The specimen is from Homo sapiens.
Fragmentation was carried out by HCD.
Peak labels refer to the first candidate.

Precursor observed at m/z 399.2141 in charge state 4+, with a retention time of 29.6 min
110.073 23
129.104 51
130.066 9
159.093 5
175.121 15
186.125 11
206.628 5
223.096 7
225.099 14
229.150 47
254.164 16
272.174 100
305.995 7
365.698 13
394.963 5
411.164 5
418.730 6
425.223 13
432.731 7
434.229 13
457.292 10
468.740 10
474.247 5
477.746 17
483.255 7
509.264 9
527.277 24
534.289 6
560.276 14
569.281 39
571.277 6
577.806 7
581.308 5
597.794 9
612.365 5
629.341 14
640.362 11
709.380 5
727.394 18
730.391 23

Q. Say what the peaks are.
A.
  175.121 y1
  272.174 y2
  457.292 y4
  229.150 y4²⁺
  629.341 y6
  730.391 y7
  365.698 y7²⁺
  434.229 y8²⁺
  477.746 y9²⁺
  534.289 y10²⁺
  577.806 y11²⁺
  254.164 b2
  527.277 b4
  640.362 b5
  727.394 b6
  432.731 b7²⁺
  483.255 b8²⁺
  569.281 b10²⁺
  597.794 b11²⁺
  425.223 y8-H2O²⁺
  468.740 y9-H2O²⁺
  509.264 b4-H2O
  709.380 b6-H2O
  474.247 b8-H2O²⁺
  560.276 b10-H2O²⁺
  612.365 a5
  394.963 precursor-NH3⁴⁺
  186.125 int GK
  225.099 int SH
  411.164 int HTGD
  110.073 imm H
  159.093 imm W

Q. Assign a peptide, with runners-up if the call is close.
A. RPWSLSHTGDGKPR
ID confidence: high